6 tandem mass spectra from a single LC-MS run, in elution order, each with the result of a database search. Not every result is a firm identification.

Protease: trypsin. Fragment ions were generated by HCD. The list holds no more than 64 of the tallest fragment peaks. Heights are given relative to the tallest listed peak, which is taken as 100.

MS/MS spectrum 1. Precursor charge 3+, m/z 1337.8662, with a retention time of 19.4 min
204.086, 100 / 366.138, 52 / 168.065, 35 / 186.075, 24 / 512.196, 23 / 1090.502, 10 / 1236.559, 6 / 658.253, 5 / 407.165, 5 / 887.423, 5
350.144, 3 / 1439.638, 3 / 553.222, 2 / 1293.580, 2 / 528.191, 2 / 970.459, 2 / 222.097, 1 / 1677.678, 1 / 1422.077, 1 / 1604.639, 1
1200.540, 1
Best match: unknown

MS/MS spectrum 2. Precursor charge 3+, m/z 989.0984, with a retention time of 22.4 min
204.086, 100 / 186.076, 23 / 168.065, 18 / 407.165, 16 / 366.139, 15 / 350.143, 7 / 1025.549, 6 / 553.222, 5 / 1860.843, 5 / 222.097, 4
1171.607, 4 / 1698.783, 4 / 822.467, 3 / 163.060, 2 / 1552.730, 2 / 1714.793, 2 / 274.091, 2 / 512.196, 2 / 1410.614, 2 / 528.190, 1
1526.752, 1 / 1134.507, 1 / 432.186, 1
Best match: unknown

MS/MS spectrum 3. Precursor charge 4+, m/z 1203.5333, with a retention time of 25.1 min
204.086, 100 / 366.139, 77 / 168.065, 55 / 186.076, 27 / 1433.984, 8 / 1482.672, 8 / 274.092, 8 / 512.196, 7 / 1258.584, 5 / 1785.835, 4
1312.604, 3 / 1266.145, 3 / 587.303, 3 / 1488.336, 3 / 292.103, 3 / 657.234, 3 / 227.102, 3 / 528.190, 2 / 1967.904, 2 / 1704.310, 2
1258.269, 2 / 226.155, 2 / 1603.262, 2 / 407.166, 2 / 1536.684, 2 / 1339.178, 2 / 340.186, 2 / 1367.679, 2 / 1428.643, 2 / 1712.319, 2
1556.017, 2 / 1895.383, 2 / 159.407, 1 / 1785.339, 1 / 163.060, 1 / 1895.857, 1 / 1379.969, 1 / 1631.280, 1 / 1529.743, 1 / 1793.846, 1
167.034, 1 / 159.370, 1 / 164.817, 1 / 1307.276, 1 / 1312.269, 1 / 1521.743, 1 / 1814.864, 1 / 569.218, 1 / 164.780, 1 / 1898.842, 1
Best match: no reliable match

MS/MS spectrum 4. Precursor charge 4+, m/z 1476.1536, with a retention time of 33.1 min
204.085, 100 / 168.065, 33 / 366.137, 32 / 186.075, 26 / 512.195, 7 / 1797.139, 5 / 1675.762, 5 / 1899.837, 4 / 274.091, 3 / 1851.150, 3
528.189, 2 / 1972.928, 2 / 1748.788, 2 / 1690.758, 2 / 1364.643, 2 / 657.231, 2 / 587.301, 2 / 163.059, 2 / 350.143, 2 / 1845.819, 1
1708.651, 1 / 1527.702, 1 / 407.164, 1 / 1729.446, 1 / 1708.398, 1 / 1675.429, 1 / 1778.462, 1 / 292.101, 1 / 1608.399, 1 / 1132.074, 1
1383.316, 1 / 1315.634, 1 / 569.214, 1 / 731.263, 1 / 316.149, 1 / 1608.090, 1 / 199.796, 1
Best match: no confident match

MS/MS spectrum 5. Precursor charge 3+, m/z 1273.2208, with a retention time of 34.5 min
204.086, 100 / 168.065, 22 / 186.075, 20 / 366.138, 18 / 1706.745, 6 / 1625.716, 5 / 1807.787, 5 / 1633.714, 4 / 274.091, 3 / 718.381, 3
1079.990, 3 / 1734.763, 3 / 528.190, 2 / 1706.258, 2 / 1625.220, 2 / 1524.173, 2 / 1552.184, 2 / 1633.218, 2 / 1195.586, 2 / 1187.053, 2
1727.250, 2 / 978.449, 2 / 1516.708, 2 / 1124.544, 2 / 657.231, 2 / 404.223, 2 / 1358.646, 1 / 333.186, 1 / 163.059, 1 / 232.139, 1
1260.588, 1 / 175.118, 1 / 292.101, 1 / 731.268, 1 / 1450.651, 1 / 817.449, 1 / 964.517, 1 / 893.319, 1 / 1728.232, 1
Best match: ITPNNNGTYAC[Carbamidomethyl]FVSNLATGR plus an N-glycan near 1648 Da; its composition is open
How sure: 0.90
Also possible: none in contention
What each peak is:
168.07,oxonium HexNAc-2H2O
175.12,y1
186.08,oxonium HexNAc-H2O
204.09,oxonium HexNAc
232.14,y2
333.19,y3
366.14,oxonium HexHexNAc
404.22,y4
528.19,oxonium Hex2HexNAc
718.38,y7
817.45,y8
964.52,y9
978.45,y18++
1124.54,y10
1187.05,Y1++
1195.59,y11
1358.65,y12
1450.65,Y4++
1516.71,y14

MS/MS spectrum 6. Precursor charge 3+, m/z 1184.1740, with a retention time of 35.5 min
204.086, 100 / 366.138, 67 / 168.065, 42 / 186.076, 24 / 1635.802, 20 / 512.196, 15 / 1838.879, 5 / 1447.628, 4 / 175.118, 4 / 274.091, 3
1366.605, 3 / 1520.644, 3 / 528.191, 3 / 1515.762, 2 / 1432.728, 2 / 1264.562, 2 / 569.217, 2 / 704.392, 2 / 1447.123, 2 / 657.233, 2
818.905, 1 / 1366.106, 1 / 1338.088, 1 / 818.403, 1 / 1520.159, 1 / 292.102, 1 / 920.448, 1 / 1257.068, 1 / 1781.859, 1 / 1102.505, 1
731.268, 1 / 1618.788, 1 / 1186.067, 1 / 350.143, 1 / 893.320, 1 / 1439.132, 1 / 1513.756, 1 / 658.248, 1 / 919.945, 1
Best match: not identified